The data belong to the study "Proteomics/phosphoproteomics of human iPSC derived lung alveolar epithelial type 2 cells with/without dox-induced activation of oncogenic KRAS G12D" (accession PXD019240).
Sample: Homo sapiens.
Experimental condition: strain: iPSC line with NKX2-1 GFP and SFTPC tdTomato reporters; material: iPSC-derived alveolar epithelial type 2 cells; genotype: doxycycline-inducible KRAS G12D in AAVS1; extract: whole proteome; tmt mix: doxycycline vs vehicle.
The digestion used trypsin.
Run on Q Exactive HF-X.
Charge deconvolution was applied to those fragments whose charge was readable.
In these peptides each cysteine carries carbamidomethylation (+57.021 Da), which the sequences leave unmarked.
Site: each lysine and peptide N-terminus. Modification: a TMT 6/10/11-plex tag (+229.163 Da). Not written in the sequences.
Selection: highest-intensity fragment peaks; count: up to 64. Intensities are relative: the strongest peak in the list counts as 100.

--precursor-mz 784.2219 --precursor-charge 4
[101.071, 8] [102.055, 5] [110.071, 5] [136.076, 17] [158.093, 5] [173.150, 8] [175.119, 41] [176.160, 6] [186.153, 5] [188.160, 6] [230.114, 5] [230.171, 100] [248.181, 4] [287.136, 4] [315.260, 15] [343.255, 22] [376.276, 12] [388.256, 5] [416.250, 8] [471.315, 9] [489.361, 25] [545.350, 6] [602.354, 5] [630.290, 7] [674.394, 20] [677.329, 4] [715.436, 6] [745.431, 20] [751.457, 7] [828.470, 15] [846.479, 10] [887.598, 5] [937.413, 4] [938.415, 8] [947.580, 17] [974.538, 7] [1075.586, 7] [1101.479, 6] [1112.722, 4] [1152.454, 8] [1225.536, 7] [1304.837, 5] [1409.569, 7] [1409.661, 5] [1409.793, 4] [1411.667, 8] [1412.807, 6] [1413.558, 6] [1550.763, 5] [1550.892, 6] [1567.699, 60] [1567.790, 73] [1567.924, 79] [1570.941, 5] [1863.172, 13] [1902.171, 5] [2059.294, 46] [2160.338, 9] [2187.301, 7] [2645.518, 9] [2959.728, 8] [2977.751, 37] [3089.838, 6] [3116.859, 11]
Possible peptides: {"LTTEATQTPVSNKKPVFDLK": "firm"}
Mods: only the fixed ones | Chemical formula: C131[13C]16H245N29[15N]4O40 | Share of listed intensity explained: 43% | Protein match: Nucleolar and spindle-associated protein 1 (NUSAP1, Q9BXS6)
Peak annotations: 376.276: y1; 489.361: y2; 751.457: y4; 947.580: y6; 1304.837: y7; 1863.172: y10; 2059.294: y12; 2160.338: y13; 343.255: b1; 545.350: b3; 674.394: b4; 745.431: b5; 846.479: b6; 974.538: b7; 1075.586: b8; 2187.301: b14; 2645.518: b18; 828.470: b6-H2O; 315.260: a1; 1112.722: int(PVSNKK); 101.071: imm(Q); 102.055: imm(E); 230.171: intact tag